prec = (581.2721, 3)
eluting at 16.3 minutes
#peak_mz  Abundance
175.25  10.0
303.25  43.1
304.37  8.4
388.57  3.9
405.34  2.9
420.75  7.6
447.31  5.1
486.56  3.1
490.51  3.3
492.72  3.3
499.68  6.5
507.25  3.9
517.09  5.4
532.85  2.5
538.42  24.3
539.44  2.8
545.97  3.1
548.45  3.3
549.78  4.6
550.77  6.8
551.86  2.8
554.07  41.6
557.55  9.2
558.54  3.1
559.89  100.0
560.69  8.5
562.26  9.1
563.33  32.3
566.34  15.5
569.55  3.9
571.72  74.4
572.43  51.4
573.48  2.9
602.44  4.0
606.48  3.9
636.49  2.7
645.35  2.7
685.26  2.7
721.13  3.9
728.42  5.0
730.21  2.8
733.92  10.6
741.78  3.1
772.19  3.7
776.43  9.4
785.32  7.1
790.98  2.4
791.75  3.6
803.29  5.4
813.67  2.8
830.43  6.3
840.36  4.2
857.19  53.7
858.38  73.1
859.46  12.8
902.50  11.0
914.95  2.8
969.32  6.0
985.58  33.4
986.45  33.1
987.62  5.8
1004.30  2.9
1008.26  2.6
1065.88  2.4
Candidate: ELRDMTGVGM[+15.9949]M[+15.9949]DAKR (confidence 90%)
Chemical formula: C68H120N22O25S3 | Monoisotopic mass: 1740.7957 Da | Cleavages seen: 7 of 14 | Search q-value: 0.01 | From protein: Elongation factor Ts (tsf, A0A2T5IK99) | Position in protein: 11-25 | Order not shown by the fragments: L2-M5, T6-G7, G9-M10, M11-A13
Peak assignments: y1 +R = 175.25; y2 +K = 303.25; y5 +M[+15.9949]DA = 636.49; y7 +GM[+15.9949] = 840.36; y7++ = 420.75; y14+++ = 538.42; b5 = 645.35; b7 +TG = 803.29; b8 +V = 902.50; b10++ +GM[+15.9949] = 554.07; b6-H2O = 728.42

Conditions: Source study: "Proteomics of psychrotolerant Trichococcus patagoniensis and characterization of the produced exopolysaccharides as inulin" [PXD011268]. This one is from Trichococcus patagoniensis. Experimental condition: strain: DSM 18806T; material: cells; treatment: growth at 30 °C; extract: French press lysate, in-gel tryptic digest; fraction: gel slice c. Digestion protease: trypsin. Mass spectrometer: LTQ Orbitrap. Fragmentation method: CID. Low-resolution MS/MS; allow 0.5 m/z on fragment masses.